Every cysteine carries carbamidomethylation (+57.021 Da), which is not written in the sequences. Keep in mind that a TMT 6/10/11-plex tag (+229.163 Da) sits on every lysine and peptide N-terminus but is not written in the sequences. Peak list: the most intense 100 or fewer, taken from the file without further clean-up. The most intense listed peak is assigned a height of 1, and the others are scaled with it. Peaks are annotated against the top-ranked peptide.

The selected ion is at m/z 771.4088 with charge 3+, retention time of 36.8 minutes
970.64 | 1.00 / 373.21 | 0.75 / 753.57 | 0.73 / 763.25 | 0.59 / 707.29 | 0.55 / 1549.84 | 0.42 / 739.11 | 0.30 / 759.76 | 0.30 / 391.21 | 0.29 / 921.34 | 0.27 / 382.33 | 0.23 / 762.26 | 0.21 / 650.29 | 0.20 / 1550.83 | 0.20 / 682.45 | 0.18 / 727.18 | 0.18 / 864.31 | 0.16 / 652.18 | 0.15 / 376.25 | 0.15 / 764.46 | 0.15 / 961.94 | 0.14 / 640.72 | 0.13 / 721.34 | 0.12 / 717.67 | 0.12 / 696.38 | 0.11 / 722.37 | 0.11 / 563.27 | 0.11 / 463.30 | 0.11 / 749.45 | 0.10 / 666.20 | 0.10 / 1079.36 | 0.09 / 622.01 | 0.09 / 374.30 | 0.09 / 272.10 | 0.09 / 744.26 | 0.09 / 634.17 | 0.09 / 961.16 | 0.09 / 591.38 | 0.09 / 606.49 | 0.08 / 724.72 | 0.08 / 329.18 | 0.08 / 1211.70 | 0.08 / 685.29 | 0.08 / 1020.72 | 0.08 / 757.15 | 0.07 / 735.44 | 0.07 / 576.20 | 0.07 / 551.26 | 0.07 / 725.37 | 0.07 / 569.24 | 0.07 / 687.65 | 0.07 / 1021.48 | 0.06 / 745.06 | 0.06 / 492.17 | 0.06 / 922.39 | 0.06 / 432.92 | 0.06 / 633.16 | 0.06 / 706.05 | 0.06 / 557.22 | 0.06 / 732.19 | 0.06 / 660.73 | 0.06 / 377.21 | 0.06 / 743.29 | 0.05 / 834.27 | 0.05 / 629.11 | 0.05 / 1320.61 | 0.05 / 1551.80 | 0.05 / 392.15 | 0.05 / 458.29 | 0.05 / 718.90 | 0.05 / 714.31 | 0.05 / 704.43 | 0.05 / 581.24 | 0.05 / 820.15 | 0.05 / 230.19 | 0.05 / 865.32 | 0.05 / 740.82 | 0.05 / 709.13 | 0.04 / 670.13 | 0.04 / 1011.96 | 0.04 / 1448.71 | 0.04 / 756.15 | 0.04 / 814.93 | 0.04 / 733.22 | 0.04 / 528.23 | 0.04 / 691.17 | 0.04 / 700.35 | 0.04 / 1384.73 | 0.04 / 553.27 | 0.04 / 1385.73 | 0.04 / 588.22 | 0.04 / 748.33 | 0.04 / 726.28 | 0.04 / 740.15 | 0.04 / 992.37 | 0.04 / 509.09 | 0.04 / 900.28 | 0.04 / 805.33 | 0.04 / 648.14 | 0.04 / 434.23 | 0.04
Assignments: y2 +PR (272.10) | y3 +T (373.21) | y5 +PV (569.24) | y6 +P (666.20) | y7 +P (763.25) | y7(2+) (382.33) | y8 +T (864.31) | y9 +Q (992.37) | y13(2+) (696.38) | b3 +FSV (563.27) | b4 +S (650.29) | b6 +PS (834.27) | b7 +S (921.34) | b11 (1320.61) | b11(2+) (660.73) | b12 +Q (1448.71) | b12(2+) (724.72) | b13 +T (1549.84) | b17(2+) (970.64) | y5-H2O (551.26) | y3 iso1 (374.30) | y8 iso1 (865.32) | b7 iso1 (922.39) | b13 iso1 (1550.83)
Leading candidate: FSVSPSSPSSQQTPPPVTPR
Conf.: 99%
Theoretical neutral mass: 2311.2011 Da
Precursor mass error: +1.5 ppm
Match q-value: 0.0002
Source protein: Dedicator of cytokinesis protein 1 (DOCK1, Q14185)
Protein's organism: Homo sapiens
Residues whose order the peaks leave open: F1-V3, P5-S6, P8-Q11, P16-V17, P19-R20

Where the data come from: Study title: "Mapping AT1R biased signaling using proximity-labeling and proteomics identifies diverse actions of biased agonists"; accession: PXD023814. The sample is from Homo sapiens. Sample conditions: material: cells (streptavidin-enriched proximity-labeled proteins); genotype: doxycycline-inducible AT1R-APEX overexpression; extract: biotin-streptavidin enrichment; method: TMT multiplexed labeling, Orbitrap. Protease for the digest: trypsin. MS/MS fragmentation: CID. Expect fragment mass errors of up to 0.5 m/z.